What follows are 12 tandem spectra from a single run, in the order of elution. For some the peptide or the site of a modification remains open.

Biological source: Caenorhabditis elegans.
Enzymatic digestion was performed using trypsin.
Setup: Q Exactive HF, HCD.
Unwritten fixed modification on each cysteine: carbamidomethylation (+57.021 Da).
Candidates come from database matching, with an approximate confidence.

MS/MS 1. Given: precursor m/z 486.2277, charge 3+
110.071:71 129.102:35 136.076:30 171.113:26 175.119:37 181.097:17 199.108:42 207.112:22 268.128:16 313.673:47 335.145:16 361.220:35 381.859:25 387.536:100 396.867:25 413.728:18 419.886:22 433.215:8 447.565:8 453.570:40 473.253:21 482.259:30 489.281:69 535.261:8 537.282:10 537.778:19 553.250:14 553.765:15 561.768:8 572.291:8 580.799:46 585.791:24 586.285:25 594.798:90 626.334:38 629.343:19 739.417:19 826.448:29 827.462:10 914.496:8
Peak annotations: [(175.119, "y(1)"), (361.220, "y(3)"), (489.281, "y(4)"), (626.334, "y(5)"), (313.673, "y(5)^2+"), (739.417, "y(6)"), (826.448, "y(7)"), (413.728, "y(7)^2+"), (482.259, "y(8)^2+"), (199.108, "b(2)"), (473.253, "y(8)-H2O^2+"), (537.282, "y(9)-H2O^2+"), (537.778, "y(9)-NH3^2+"), (580.799, "y(10)-H3PO4^2+"), (181.097, "b(2)-H2O"), (268.128, "b(3)-H3PO4"), (171.113, "a(2)"), (453.570, "prec-H3PO4^3+"), (110.071, "Imm-H")]
Assignment: TPS(ph)QHSIHQSVR (confidence 90%); T(ph)PSQHSIHQSVR (confidence 5%)
Modifications: phosphorylation on S3 | Calculated mass: 1455.6620 Da | Mass error: -0.5 ppm | Taxon: Caenorhabditis elegans | Neutral mass: 1455.661 Da

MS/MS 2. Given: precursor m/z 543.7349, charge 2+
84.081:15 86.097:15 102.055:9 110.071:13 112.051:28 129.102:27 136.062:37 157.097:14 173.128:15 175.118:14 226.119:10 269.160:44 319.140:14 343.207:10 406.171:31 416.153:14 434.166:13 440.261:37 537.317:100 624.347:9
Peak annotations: [(175.118, "y(1)"), (343.207, "y(3)"), (440.261, "y(4)"), (537.317, "y(5)"), (269.160, "y(5)^2+"), (624.347, "y(6)")]
Assignment: (pyro)-QSS(ph)PSPPPAR (confidence 75%); (pyro)-QS(ph)SPSPPPAR (confidence 20%)
Taxon: Caenorhabditis elegans | Neutral mass: 1085.455 Da

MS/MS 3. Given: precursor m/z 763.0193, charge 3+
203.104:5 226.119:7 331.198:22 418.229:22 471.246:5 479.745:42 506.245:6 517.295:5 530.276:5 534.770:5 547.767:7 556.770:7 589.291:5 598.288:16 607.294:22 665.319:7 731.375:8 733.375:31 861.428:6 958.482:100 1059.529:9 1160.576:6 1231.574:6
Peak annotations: [(331.198, "y(3)"), (418.229, "y(4)"), (517.295, "y(5)"), (733.375, "y(7)"), (861.428, "y(8)"), (958.482, "y(9)"), (479.745, "y(9)^2+"), (1059.529, "y(10)"), (530.276, "y(10)^2+"), (1160.576, "y(11)"), (731.375, "b(6)"), (1231.574, "b(12)-H3PO4"), (203.104, "internal TT"), (226.119, "internal PQ")]
Assignment: KRTESEAS(ph)GTTTPQSEVSPSK (confidence 40%); KRTES(ph)EASGTTTPQSEVSPSK (confidence 20%); KRTESEASGT(ph)TTPQSEVSPSK (confidence 15%); KRT(ph)ESEASGTTTPQSEVSPSK (confidence 10%); anything else (confidence 15%)
Taxon: Caenorhabditis elegans | Neutral mass: 2286.036 Da

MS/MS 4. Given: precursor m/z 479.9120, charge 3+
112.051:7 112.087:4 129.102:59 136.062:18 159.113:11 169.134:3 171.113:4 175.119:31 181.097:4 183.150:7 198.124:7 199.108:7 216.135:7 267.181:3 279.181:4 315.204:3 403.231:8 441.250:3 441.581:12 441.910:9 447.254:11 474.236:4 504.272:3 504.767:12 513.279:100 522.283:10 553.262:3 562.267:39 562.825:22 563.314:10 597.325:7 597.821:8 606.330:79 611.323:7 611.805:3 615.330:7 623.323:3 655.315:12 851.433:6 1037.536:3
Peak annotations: [(175.119, "y(1)"), (403.231, "y(3)"), (562.267, "y(9)^2+"), (611.805, "y(10)^2+"), (655.315, "y(11)^2+"), (216.135, "b(2)"), (315.204, "b(3)"), (513.279, "y(9)-H3PO4^2+"), (553.262, "y(9)-H2O^2+"), (606.330, "y(11)-H3PO4^2+"), (198.124, "b(2)-H2O"), (199.108, "b(2)-NH3"), (447.254, "prec-H3PO4^3+"), (474.236, "prec-NH3^3+"), (112.087, "Imm-R-NH3")]
Assignment: KSVPVSRNS(ph)LDR (confidence 60%); KSVPVS(ph)RNSLDR (confidence 30%)
Taxon: Caenorhabditis elegans | Neutral mass: 1436.714 Da

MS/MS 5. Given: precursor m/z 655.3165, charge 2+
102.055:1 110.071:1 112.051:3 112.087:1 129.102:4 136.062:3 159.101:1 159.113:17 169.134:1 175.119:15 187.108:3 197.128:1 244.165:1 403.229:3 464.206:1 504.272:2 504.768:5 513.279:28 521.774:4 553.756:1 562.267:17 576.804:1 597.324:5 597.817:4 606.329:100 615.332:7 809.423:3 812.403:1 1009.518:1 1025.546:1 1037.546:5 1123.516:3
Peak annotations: [(175.119, "y(1)"), (403.229, "y(3)"), (464.206, "y(7)^2+"), (1123.516, "y(9)"), (562.267, "y(9)^2+"), (187.108, "b(2)"), (1025.546, "y(9)-H3PO4"), (513.279, "y(9)-H3PO4^2+"), (553.756, "y(9)-NH3^2+"), (809.423, "b(8)-H3PO4"), (1037.546, "b(10)-H3PO4"), (159.113, "a(2)"), (606.329, "prec-H3PO4^2+"), (169.134, "internal VP-CO"), (197.128, "internal VP"), (112.087, "Imm-R-NH3")]
Assignment: SVPVSRNS(ph)LDR (confidence 50%); SVPVS(ph)RNSLDR (confidence 35%)
Taxon: Caenorhabditis elegans | Neutral mass: 1308.618 Da

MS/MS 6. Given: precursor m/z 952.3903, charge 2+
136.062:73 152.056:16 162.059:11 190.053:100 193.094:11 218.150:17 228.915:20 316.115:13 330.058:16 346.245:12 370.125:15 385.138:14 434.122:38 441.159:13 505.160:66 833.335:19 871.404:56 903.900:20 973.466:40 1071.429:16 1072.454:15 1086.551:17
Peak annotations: [(218.150, "y(2)"), (346.245, "y(3)"), (190.053, "b(1)"), (434.122, "b(3)"), (505.160, "b(4)"), (833.335, "b(7)"), (973.466, "y(9)-H3PO4"), (1086.551, "y(10)-H3PO4"), (370.125, "b(3)-CH4SO"), (441.159, "b(4)-CH4SO"), (162.059, "a(1)"), (316.115, "internal EDA")]
Assignment: (ac)-M(ox)EDASQLSNS(ph)QNDKAK (confidence 75%); (ac)-M(ox)EDASQLS(ph)NSQNDKAK (confidence 15%)
Taxon: Caenorhabditis elegans | Neutral mass: 1902.766 Da

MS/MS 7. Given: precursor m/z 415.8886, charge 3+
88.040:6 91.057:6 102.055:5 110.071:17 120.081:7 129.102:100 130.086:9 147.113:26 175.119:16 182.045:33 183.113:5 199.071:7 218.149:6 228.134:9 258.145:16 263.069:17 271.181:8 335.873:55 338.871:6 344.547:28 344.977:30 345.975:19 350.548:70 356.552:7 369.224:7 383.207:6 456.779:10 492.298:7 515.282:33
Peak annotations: [(147.113, "y(1)"), (218.149, "y(2)"), (515.282, "y(5)"), (258.145, "y(5)^2+"), (456.779, "y(9)^2+"), (492.298, "y(10)^2+"), (263.069, "b(2)"), (129.102, "y(1)-H2O"), (130.086, "y(1)-NH3"), (199.071, "b(2)-CH4SO"), (88.040, "a(1)"), (228.134, "internal AGV"), (102.055, "Imm-E")]
Assignment: DM(ox)AGVLKPEAAK (confidence 90%)
Modifications: oxidation on M2 | Calculated mass: 1244.6435 Da | Mass error: +0.4 ppm | Taxon: Caenorhabditis elegans | Neutral mass: 1244.644 Da

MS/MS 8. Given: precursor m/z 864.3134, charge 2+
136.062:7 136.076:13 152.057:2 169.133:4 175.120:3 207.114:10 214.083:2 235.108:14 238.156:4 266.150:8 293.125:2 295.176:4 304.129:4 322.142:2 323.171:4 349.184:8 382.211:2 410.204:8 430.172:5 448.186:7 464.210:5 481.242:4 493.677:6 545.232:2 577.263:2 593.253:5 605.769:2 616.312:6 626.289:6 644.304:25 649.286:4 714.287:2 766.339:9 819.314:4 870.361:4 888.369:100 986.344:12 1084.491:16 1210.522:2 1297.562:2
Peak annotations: [(175.120, "y(1)"), (349.184, "y(3)"), (464.210, "y(4)"), (593.253, "y(5)"), (986.344, "y(8)"), (493.677, "y(8)^2+"), (235.108, "b(2)"), (322.142, "b(3)"), (888.369, "y(8)-H3PO4"), (1084.491, "y(10)-H3PO4"), (304.129, "b(3)-H2O"), (448.186, "b(5)-H3PO4"), (545.232, "b(6)-H3PO4"), (644.304, "b(7)-H3PO4"), (207.114, "a(2)"), (136.076, "Imm-Y")]
Assignment: YASGS(ph)PVPS(ph)EEDSSR (confidence 95%)
Modifications: phosphorylation on S5 and phosphorylation on S9 | Calculated mass: 1726.6125 Da | Mass error: -0.1 ppm | Taxon: Caenorhabditis elegans | Neutral mass: 1726.612 Da

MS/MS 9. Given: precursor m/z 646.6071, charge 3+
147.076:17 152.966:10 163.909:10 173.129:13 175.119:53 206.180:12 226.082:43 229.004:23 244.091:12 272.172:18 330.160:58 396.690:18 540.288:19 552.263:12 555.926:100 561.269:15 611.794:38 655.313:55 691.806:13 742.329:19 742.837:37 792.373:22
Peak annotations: [(175.119, "y(1)"), (540.288, "y(4)"), (655.313, "y(5)"), (792.373, "y(6)"), (396.690, "y(6)^2+"), (561.269, "y(9)^2+"), (611.794, "y(10)^2+"), (691.806, "y(11)^2+"), (742.329, "y(12)^2+"), (552.263, "y(9)-H2O^2+"), (244.091, "b(3)-H3PO4")]
Assignment: SS(ph)SLTCTETVHDIHDR (confidence 35%); S(ph)SSLTCTETVHDIHDR (confidence 35%); SSS(ph)LTCTETVHDIHDR (confidence 30%)
Neutral mass: 1936.799 Da

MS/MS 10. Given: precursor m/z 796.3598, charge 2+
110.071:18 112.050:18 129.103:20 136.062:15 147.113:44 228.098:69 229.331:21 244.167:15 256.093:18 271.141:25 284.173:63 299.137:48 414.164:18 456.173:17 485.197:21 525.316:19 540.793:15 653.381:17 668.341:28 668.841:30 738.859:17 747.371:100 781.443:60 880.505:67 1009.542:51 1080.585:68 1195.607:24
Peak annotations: [(147.113, "y(1)"), (284.173, "y(2)"), (525.316, "y(4)"), (653.381, "y(5)"), (781.443, "y(6)"), (880.505, "y(7)"), (1009.542, "y(8)"), (1080.585, "y(9)"), (540.793, "y(9)^2+"), (1195.607, "y(10)"), (129.103, "y(1)-H2O"), (668.341, "y(12)-H3PO4^2+"), (228.098, "b(3)-H3PO4"), (299.137, "b(4)-H3PO4"), (414.164, "b(5)-H3PO4"), (485.197, "b(6)-H3PO4"), (747.371, "prec-H3PO4^2+"), (110.071, "Imm-H"), (668.841, "y(12)-H3PO4^2+ isotope")]
Assignment: SAS(ph)ADAEVQQLQHK (confidence 98%)
Modifications: phosphorylation on S3 | Calculated mass: 1590.7039 Da | Mass error: +0.7 ppm | Taxon: Caenorhabditis elegans | Neutral mass: 1590.705 Da

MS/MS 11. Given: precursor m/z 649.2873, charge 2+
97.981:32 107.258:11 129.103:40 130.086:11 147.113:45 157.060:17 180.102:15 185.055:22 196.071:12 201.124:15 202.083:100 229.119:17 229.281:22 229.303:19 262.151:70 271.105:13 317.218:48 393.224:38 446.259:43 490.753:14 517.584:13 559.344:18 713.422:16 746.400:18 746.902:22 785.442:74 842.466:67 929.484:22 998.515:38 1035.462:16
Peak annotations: [(147.113, "y(1)"), (317.218, "y(3)"), (446.259, "y(4)"), (559.344, "y(5)"), (785.442, "y(7)"), (393.224, "y(7)^2+"), (842.466, "y(8)"), (929.484, "y(9)"), (202.083, "b(2)"), (129.103, "y(1)-H2O"), (130.086, "y(1)-NH3"), (998.515, "y(10)-H3PO4"), (185.055, "b(2)-NH3"), (271.105, "b(3)-H3PO4")]
Assignment: SNS(ph)SGPEIEGLK (confidence 95%)
Modifications: phosphorylation on S3 | Calculated mass: 1296.5599 Da | Mass error: +0.1 ppm | Taxon: Caenorhabditis elegans | Neutral mass: 1296.560 Da

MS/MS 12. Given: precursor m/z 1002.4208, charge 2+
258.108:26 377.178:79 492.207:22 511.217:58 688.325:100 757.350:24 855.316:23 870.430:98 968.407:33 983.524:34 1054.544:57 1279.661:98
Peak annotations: [(377.178, "y(3)"), (492.207, "y(4)"), (688.325, "y(6)"), (855.316, "y(7)"), (968.407, "y(8)"), (258.108, "b(2)"), (757.350, "y(7)-H3PO4"), (870.430, "y(8)-H3PO4"), (1054.544, "y(10)-H3PO4"), (1279.661, "y(12)-H3PO4")]
Assignment: QETST(ph)PQAILS(ph)PVDSDR (confidence 65%); QETS(ph)TPQAILS(ph)PVDSDR (confidence 15%); QET(ph)STPQAILS(ph)PVDSDR (confidence 15%)
Taxon: Caenorhabditis elegans | Neutral mass: 2002.827 Da